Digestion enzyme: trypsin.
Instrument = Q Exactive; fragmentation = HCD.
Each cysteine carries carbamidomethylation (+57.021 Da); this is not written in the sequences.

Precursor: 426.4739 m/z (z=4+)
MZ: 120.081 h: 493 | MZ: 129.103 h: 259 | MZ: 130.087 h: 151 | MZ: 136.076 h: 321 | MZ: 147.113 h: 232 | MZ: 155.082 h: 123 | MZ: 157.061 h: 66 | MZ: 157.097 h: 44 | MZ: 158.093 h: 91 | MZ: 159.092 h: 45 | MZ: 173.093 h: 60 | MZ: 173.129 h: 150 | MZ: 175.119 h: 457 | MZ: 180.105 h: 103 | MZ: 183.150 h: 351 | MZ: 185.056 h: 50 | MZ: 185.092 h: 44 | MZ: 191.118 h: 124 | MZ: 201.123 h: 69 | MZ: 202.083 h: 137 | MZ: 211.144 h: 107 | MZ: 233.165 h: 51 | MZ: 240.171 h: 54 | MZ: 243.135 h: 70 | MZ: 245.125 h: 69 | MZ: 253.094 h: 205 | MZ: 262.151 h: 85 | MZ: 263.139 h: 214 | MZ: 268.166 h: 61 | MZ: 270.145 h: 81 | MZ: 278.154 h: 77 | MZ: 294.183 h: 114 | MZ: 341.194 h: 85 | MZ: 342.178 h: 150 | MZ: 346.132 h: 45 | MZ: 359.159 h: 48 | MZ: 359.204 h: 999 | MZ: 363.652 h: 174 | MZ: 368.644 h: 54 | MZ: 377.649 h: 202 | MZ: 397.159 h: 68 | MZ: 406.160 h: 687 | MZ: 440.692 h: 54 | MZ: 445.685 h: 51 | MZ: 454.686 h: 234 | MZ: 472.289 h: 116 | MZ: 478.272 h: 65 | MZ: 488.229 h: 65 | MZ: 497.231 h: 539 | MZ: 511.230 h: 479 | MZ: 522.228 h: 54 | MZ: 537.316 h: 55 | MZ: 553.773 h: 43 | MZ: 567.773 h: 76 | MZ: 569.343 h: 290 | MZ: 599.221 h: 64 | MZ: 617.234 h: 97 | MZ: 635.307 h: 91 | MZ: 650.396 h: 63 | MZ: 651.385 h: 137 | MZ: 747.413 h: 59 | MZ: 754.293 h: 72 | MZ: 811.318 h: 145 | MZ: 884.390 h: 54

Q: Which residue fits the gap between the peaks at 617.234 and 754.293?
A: Spacing 137.059 -> histidine (H), residue mass 137.059.

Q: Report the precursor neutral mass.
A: 1701.866 Da = 4 × (m/z − 1.00728).

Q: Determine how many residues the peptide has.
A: It has 16 residues.

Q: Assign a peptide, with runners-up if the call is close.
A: HDGYGSHGPLLPLPSR
Match confidence: confident

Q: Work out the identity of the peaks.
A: 136.076 Imm-Y; 155.082 int(GP); 157.097 int(PS-CO); 158.093 y1-NH3; 175.119 y1; 180.105 y3 2+; 183.150 int(PL-CO); 185.092 int(PS); 211.144 int(PL); 245.125 y2-NH3; 253.094 b2; 262.151 y2; 268.166 int(GPL); 341.194 y3-H2O; 342.178 y3-NH3; 359.204 y3; 368.644 b7-H2O 2+; 377.649 b7 2+; 397.159 b8-H2O 2+; 406.160 b8 2+; 445.685 b9-H2O 2+; 454.686 b9 2+; 472.289 y4; 511.230 b10 2+; 567.773 b11 2+; 569.343 y5; 599.221 b6-H2O; 617.234 b6; 754.293 b7; 811.318 b8

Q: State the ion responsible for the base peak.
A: Ion y3 is the peak at m/z 359.204: the last 3 residues (PSR), charge 1+.

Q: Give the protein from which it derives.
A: Heterogeneous nuclear ribonucleoprotein L-like (HNRNPLL, Q8WVV9), residues 288 to 303.

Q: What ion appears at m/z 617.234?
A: Ion b6 is the peak at m/z 617.234: the first 6 residues (HDGYGS), charge 1+.

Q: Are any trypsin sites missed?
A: No missed cleavages.